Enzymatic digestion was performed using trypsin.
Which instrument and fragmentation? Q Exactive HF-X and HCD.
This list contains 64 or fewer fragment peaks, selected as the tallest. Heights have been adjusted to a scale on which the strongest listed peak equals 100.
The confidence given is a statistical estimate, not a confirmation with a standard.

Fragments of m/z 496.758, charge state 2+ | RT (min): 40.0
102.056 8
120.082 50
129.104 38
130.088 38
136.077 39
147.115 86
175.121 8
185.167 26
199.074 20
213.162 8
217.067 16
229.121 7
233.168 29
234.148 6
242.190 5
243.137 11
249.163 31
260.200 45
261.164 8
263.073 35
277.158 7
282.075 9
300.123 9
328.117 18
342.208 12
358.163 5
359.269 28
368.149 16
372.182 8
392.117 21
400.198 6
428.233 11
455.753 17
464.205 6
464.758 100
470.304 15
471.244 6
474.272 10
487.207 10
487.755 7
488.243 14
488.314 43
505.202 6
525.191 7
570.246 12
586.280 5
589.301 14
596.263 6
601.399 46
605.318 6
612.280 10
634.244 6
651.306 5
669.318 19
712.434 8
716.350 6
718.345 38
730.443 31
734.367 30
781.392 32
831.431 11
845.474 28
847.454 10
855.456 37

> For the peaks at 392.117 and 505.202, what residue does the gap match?
Observed 113.085, residue mass 113.084, matched to leucine or isoleucine (L/I).

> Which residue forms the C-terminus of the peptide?
Lysine [K].

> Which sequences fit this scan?
M[Oxidation]DEIEVIK
Conf.: very high, 99%
Runners-up: -

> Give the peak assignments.
precursor-CH4SO++: 464.758
y1: 147.115
y5: 601.399
y2: 260.200
y4: 488.314
y1-NH3: 130.088
y1-H2O: 129.104
b2: 263.073
y6: 730.443
y7: 845.474
y3: 359.269
b3: 392.117
b2-CH4SO: 199.074
b6-CH4SO: 669.318
b3-CH4SO: 328.117
y4-H2O: 470.304
precursor-NH3++: 488.243
b5-CH4SO: 570.246
int(IEV): 342.208
int(DEIE): 487.207
y6-H2O: 712.434
int(EIE): 372.182
imm. E: 102.056
precursor-H2O++: 487.755
b4: 505.202
b5: 634.244
y2-H2O: 242.190
int(DEI): 358.163

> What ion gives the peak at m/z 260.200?
m/z 260.200, ion y2, the last 2 residues (IK), charge 1+.

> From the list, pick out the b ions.
b2, b3, b4 and b5.

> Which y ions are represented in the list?
y1, y2, y3, y4, y5, y6 and y7.